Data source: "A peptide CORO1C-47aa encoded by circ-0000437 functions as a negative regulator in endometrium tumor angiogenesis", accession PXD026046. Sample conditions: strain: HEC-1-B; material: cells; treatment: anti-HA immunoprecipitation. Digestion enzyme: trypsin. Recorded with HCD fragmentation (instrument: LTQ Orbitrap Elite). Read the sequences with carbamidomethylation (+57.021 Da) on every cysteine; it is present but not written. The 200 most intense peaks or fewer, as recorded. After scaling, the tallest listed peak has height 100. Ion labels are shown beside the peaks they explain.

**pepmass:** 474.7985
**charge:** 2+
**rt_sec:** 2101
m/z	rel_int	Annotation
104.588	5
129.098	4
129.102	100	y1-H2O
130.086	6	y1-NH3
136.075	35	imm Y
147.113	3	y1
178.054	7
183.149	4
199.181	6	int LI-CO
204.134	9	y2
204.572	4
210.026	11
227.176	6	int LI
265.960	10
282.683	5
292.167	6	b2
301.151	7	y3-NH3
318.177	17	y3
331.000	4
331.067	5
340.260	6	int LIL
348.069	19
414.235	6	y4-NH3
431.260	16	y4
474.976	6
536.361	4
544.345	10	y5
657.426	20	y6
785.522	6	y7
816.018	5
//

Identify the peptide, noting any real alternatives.
YKLILNGK
Reliability: 0.99
Lower-ranked matches: none

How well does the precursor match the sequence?
The expected m/z is 474.7975, making the error +2.2 ppm.

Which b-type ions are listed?
b2.

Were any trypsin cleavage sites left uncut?
The peptide has 1, after K2.